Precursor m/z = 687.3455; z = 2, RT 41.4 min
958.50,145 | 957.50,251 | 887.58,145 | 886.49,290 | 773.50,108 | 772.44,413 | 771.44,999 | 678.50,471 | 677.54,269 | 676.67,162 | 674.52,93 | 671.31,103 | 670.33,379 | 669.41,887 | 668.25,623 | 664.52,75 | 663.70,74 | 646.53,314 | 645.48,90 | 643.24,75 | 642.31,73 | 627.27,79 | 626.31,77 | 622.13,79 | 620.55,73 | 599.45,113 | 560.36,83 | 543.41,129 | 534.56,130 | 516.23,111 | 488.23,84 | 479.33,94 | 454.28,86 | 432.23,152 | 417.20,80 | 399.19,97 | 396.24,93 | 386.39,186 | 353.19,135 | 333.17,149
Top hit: [+27.9949]-M[+15.9949]LQADPNKVSAR, probability 0.90
Modifications: formylation on the N-terminus and oxidation on M1
Chemical formula: C56H96N18O20S
Intensity explained: 48%
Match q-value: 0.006
Neutral mass: 1372.676 Da
Peak labels:
* 333.17 = y3
* 386.39 = y7++
* 399.19 = b3-H2O
* 417.20 = b3
* 432.23 = y4
* 479.33 = y9++
* 488.23 = b4
* 543.41 = y10++ or y5-NH3
* 560.36 = y5
* 674.52 = y6
* 678.50 = precursor-H2O++
* 771.44 = y7
* 772.44 = y7 M+1
* 886.49 = y8
* 887.58 = y8 M+1
* 957.50 = y9
* 958.50 = y9 M+1

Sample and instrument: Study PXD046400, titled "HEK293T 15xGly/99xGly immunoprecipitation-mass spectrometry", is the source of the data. This sample is of Homo sapiens origin. Cleavage enzyme: trypsin. Spectra were acquired by CID fragmentation; the instrument was LTQ Orbitrap Elite. Fragments were measured at unit resolution, so match them within 0.5 m/z.